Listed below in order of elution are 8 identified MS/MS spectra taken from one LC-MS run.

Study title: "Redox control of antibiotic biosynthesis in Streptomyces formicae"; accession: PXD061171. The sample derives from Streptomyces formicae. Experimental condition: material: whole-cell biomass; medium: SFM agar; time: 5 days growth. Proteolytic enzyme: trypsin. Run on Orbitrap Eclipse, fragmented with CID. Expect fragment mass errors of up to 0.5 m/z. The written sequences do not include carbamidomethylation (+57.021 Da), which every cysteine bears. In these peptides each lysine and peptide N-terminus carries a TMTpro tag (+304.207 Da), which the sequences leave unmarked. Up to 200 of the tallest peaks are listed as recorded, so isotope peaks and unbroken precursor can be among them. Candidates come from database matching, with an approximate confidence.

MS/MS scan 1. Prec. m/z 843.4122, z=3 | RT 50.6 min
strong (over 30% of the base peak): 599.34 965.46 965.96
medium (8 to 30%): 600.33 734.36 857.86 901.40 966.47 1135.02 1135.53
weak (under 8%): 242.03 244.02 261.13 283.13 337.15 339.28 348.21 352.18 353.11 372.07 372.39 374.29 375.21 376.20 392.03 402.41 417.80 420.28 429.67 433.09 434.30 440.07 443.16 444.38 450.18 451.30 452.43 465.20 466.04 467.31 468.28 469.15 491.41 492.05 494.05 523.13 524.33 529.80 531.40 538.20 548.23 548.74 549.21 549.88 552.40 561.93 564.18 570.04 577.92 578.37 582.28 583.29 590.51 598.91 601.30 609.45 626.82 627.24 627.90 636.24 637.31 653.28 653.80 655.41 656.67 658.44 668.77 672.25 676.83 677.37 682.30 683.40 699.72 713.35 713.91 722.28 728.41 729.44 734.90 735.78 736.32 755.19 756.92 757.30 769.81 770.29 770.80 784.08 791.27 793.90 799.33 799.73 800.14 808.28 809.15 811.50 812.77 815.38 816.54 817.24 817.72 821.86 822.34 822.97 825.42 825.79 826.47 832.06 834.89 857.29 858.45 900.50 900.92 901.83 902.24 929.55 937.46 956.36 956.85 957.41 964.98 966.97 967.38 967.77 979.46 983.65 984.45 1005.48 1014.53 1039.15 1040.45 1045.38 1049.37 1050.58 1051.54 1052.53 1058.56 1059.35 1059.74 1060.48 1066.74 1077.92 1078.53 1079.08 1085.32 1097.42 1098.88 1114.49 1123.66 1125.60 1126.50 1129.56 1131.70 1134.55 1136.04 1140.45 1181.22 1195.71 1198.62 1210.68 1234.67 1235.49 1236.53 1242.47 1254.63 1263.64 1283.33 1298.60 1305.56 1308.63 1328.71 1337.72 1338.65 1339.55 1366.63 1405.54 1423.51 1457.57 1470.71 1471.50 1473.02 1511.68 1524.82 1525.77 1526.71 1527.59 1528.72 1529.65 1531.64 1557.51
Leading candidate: GGPVGADAEPSRDEASEPQLQN
Reliability: 99%
Annotated peaks: 599.34 [y5], 600.33 [y5 iso1], 728.41 [y6], 729.44 [y6 iso1], 757.30 [b13++], 815.38 [y7], 816.54 [y7 iso1], 821.86 [b14++], 857.86 [b15++], 858.45 [b7], 900.92 [b16++], 957.41 [y18++], 965.46 [b17++], 1058.56 [b9], 1135.02 [b20++]

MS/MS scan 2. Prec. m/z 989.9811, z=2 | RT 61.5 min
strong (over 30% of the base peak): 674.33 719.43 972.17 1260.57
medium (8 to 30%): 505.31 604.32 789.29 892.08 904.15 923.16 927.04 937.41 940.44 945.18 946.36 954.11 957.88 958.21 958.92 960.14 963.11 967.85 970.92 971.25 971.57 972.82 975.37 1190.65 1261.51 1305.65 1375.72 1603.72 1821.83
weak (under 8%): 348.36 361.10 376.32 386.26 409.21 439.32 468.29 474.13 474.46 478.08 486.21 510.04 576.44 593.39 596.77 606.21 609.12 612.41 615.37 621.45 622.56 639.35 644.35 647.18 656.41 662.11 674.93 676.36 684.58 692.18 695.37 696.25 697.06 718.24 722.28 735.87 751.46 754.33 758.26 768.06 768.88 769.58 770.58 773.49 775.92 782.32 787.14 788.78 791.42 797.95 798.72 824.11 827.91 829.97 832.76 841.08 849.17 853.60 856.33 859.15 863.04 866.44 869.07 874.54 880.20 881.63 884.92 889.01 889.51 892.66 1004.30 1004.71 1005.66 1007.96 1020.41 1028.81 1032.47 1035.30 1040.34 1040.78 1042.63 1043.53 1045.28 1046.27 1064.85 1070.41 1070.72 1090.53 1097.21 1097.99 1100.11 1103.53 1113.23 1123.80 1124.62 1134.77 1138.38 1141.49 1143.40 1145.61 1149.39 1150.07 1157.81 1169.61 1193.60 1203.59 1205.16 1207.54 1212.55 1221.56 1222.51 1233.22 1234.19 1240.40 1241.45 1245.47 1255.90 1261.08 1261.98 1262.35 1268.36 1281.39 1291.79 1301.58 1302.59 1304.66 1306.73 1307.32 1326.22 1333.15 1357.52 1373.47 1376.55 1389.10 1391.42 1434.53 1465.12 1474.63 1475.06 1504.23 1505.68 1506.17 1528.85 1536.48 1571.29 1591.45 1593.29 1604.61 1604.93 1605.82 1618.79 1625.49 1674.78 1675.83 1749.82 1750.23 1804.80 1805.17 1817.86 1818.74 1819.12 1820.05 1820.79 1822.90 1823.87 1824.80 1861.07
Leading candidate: AEVDGLDADDAELGER
Reliability: 99%
Annotated peaks: 348.36 [a1], 376.32 [b1], 474.13 [y4], 505.31 [b2], 576.44 [a3], 604.32 [b3], 656.41 [y6-H2O], 674.33 [y6], 719.43 [b4], 789.29 [y7], 889.51 [b6], 904.15 [y8], 975.37 [y9], 1090.53 [y10], 1190.65 [b9], 1203.59 [y11], 1260.57 [y12], 1305.65 [b10], 1306.73 [b10 iso1], 1357.52 [y13-H2O], 1375.72 [y13], 1474.63 [y14], 1505.68 [b12], 1603.72 [y15], 1604.61 [y15 iso1], 1618.79 [b13], 1804.80 [b15]

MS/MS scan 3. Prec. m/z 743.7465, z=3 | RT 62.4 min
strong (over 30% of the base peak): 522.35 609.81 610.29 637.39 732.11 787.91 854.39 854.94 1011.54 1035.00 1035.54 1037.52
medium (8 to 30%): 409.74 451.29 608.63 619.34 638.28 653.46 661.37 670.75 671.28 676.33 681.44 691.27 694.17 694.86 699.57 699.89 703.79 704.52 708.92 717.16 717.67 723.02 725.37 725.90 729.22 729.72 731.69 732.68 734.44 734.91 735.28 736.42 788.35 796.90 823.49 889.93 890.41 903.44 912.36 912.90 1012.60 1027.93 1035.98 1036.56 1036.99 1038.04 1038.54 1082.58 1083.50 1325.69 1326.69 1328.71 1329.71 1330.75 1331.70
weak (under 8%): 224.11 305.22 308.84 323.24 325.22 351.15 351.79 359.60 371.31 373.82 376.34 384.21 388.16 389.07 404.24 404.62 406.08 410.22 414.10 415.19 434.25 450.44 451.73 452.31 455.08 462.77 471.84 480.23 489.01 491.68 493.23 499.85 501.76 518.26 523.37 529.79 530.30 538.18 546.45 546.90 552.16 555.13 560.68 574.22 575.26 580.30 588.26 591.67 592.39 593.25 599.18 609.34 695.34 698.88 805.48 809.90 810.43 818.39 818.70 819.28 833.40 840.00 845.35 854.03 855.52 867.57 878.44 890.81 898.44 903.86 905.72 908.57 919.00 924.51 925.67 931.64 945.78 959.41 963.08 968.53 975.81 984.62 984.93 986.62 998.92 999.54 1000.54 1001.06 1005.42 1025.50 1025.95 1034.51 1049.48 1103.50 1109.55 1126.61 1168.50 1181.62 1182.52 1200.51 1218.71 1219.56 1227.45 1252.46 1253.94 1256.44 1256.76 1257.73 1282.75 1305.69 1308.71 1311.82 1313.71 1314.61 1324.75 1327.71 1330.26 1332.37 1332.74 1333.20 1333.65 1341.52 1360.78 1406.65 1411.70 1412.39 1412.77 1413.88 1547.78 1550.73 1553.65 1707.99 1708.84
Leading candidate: ERLDALTDSTSVDAK
Reliability: 99%
Annotated peaks: 409.74 [b4++], 451.29 [y1], 522.35 [y2], 523.37 [y2 iso1], 609.81 [b8++], 619.34 [y3-H2O], 637.39 [y3], 638.28 [y3 iso1], 653.46 [b9++], 670.75 [y10++], 694.86 [b10-H2O++], 703.79 [b10++], 736.42 [y4], 787.91 [b12-H2O++], 796.90 [b12++], 805.48 [y5-H2O], 818.39 [b4], 823.49 [y5], 854.39 [b13++], 924.51 [y6], 925.67 [y6 iso1], 984.62 [b6-H2O], 1011.54 [y7], 1012.60 [y7 iso1], 1126.61 [y8], 1218.71 [b8], 1219.56 [b8 iso1], 1305.69 [b9], 1411.70 [y11]

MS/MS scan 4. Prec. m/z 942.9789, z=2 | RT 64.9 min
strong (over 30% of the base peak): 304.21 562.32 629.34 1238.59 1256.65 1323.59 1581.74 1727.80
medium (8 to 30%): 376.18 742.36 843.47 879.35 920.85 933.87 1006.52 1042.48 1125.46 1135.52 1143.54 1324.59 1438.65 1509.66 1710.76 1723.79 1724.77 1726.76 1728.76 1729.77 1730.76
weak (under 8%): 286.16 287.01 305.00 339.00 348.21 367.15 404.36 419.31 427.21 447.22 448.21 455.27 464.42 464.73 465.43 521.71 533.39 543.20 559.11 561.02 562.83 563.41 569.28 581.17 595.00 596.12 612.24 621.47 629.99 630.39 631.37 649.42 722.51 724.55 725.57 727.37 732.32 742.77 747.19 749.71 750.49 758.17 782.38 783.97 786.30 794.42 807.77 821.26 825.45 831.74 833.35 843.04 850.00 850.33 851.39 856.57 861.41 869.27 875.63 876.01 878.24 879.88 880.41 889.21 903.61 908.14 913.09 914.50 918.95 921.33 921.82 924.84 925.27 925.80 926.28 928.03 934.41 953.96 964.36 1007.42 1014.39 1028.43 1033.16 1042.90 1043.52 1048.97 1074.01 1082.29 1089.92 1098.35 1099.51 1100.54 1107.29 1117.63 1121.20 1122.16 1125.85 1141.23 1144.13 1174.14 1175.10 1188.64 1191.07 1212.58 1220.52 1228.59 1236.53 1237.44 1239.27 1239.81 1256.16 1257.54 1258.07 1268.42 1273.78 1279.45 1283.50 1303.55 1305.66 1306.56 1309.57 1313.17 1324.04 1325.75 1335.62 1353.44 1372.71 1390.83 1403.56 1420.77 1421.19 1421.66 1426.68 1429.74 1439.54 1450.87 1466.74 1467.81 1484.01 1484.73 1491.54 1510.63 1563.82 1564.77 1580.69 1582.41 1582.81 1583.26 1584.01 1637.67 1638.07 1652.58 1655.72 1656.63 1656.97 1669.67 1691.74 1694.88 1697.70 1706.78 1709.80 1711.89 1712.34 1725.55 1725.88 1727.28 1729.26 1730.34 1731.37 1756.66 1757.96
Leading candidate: AADSTEYTLPIDER
Reliability: 99%
Annotated peaks: 286.16 [y2-H2O], 304.21 [y2], 348.21 [a1], 376.18 [b1], 447.22 [b2], 448.21 [b2 iso1], 562.32 [b3], 612.24 [y5-NH3], 629.34 [y5], 649.42 [b4], 732.32 [b5-H2O], 742.36 [y6], 750.49 [b5], 843.47 [y7], 861.41 [b6-H2O], 879.35 [b6], 933.87 [precursor-H2O++], 1006.52 [y8], 1007.42 [y8 iso1], 1042.48 [b7], 1125.46 [b8-H2O], 1135.52 [y9], 1143.54 [b8], 1228.59 [a9], 1236.53 [y10], 1237.44 [y10 iso1], 1238.59 [b9-H2O], 1256.65 [b9], 1257.54 [b9 iso1], 1305.66 [y11-H2O], 1323.59 [y11], 1335.62 [b10-H2O], 1421.66 [y12-NH3], 1438.65 [y12], 1439.54 [y12 iso1], 1466.74 [b11], 1467.81 [b11 iso1], 1509.66 [y13], 1510.63 [y13 iso1], 1563.82 [b12-H2O], 1564.77 [b12-H2O iso1], 1581.74 [b12], 1710.76 [b13], 1711.89 [b13 iso1]

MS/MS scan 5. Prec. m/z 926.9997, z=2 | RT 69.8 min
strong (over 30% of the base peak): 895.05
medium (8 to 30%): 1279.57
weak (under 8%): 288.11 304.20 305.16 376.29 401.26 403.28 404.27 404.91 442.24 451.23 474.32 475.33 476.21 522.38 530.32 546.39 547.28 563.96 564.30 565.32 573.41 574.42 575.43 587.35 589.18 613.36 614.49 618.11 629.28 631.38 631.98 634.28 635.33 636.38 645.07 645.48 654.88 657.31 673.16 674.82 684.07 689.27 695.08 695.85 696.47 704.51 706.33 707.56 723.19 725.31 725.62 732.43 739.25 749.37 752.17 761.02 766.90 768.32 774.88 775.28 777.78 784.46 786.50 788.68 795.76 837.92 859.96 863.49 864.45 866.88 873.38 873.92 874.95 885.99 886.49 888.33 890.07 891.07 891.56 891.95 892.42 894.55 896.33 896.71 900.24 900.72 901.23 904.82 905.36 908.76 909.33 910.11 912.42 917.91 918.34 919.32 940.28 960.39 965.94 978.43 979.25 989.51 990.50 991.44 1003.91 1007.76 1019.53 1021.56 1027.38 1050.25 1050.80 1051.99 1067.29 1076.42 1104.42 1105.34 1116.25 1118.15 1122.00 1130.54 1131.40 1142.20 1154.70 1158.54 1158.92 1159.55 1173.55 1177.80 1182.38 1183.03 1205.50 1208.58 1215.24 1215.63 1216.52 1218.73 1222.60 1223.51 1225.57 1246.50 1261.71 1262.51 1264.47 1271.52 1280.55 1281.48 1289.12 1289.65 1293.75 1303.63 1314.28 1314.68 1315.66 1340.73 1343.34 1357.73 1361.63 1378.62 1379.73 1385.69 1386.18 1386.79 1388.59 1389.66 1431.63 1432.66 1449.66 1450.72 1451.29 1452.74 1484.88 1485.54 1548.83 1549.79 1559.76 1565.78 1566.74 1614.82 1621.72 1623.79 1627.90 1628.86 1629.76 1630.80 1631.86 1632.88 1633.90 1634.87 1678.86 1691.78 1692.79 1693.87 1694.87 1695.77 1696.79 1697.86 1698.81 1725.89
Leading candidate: VAVGPM[+15.9949]DNNAYLLR
Reliability: 90%
Annotated peaks: 404.27 [b1], 475.33 [b2], 476.21 [b2 iso1], 574.42 [b3], 575.43 [b3 iso1], 631.38 [b4], 863.49 [y7], 864.45 [y7 iso1], 990.50 [b7], 991.44 [b7 iso1], 1222.60 [y10], 1223.51 [y10 iso1], 1279.57 [y11], 1280.55 [y11 iso1], 1378.62 [y12], 1379.73 [y12 iso1], 1449.66 [y13], 1450.72 [y13 iso1]

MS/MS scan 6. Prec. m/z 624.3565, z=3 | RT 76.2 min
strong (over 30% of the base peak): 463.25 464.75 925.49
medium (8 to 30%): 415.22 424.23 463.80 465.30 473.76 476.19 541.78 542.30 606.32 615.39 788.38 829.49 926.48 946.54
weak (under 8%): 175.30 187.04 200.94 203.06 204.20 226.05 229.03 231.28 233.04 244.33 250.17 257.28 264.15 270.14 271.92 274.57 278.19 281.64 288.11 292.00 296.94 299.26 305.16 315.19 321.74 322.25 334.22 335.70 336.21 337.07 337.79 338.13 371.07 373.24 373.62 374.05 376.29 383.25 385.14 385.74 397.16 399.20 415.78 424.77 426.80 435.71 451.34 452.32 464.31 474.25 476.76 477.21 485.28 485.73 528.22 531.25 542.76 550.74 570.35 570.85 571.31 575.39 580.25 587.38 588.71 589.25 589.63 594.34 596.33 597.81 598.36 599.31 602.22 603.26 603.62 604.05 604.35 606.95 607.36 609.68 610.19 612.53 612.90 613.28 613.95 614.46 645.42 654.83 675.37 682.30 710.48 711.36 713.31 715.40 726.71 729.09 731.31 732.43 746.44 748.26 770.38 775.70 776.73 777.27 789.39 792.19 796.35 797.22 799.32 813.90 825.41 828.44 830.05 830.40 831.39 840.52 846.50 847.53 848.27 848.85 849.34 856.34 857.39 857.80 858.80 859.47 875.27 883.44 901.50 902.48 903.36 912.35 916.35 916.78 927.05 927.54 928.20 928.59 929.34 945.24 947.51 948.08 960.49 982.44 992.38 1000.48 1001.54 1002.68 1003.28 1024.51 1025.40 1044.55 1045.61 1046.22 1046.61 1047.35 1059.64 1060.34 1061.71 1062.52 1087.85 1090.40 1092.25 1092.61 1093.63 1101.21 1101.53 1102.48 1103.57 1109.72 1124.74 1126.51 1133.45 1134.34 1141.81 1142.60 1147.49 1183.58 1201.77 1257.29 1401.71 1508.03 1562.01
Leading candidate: DALAATVPPGSLEGLR
Reliability: 99%
Annotated peaks: 415.22 [y8++], 424.23 [b6++], 463.25 [a2 or y9++], 464.75 [b7-H2O++], 473.76 [b7++], 474.25 [y4], 570.35 [y5-NH3], 570.85 [b9++], 587.38 [y5], 731.31 [y7], 829.49 [b6-H2O], 847.53 [b6], 925.49 [y9], 926.48 [y9 iso1], 946.54 [b7], 947.51 [b7 iso1]

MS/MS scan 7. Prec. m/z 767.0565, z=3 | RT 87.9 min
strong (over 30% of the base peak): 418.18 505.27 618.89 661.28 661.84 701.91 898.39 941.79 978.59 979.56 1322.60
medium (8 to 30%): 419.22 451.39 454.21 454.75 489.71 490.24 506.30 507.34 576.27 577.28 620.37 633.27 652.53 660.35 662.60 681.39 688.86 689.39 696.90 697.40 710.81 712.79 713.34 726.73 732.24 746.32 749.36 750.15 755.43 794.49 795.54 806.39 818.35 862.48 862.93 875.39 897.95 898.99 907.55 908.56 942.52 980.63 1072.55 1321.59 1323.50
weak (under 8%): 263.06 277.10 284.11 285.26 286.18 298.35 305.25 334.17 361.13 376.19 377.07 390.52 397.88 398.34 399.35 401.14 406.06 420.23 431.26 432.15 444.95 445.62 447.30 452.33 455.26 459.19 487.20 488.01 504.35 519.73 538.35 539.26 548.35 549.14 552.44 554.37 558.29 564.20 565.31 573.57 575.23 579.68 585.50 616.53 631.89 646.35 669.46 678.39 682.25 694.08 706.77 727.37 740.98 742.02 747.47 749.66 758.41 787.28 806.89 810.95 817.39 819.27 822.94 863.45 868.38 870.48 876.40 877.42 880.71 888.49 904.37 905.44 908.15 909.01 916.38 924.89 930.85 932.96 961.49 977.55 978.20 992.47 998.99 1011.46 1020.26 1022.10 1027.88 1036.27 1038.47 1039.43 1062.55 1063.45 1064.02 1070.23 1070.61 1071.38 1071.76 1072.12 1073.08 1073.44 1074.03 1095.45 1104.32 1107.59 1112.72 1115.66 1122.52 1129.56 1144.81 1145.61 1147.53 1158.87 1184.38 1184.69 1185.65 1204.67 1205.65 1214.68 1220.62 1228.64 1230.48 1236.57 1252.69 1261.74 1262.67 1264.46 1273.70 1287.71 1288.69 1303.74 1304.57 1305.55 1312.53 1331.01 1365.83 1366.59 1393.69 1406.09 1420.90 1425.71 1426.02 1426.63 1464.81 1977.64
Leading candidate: NFDLLAPEGYGELASGGER
Reliability: 99%
Annotated peaks: 286.18 [y2-H2O], 361.13 [y3], 418.18 [y4], 487.20 [y5-H2O], 505.27 [y5], 506.30 [y5 iso1], 519.73 [y10++], 576.27 [y6], 577.28 [y6 iso1], 652.53 [y13-H2O++], 661.28 [y13++], 681.39 [b3], 682.25 [b3 iso1], 689.39 [y7], 696.90 [y14++], 713.34 [b10++], 794.49 [b4], 795.54 [b4 iso1], 806.39 [b12++], 818.35 [y8], 819.27 [y8 iso1], 862.93 [b13++], 875.39 [y9], 876.40 [y9 iso1], 898.39 [b14++], 907.55 [b5], 941.79 [b15++], 978.59 [b6], 979.56 [b6 iso1], 1038.47 [y10], 1039.43 [y10 iso1], 1095.45 [y11], 1261.74 [b9], 1262.67 [b9 iso1], 1304.57 [y13-NH3], 1305.55 [y13-NH3 iso1], 1321.59 [y13]

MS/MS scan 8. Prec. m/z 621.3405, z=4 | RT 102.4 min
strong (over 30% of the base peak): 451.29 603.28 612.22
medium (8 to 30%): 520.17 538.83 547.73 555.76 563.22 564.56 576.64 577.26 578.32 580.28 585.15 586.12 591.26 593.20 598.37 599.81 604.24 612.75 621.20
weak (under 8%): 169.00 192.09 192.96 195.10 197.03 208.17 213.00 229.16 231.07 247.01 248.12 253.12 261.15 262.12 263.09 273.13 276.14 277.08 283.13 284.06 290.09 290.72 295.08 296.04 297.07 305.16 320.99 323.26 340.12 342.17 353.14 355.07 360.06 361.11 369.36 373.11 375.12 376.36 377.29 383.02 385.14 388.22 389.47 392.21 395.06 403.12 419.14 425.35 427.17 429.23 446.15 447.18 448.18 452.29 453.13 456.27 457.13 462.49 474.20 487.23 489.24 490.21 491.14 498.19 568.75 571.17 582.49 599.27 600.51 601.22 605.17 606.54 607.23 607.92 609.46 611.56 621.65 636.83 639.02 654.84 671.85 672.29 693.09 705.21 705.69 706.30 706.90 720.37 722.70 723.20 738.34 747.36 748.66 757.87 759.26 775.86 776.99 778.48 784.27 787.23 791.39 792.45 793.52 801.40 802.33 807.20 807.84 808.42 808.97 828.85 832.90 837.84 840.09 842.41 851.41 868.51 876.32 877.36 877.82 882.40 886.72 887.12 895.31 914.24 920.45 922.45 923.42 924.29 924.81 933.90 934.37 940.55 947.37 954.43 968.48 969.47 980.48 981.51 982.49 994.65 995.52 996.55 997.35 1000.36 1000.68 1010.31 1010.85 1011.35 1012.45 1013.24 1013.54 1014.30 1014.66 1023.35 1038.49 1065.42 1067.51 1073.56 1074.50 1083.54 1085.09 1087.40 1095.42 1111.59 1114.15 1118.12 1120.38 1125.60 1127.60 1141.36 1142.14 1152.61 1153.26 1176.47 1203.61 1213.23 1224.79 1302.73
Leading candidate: FPGVYTEVSTFAADIEK
Reliability: 90%
Annotated peaks: 451.29 [y1], 563.22 [y2-NH3], 580.28 [y2], 599.81 [y8++ or b8++], 868.51 [b5]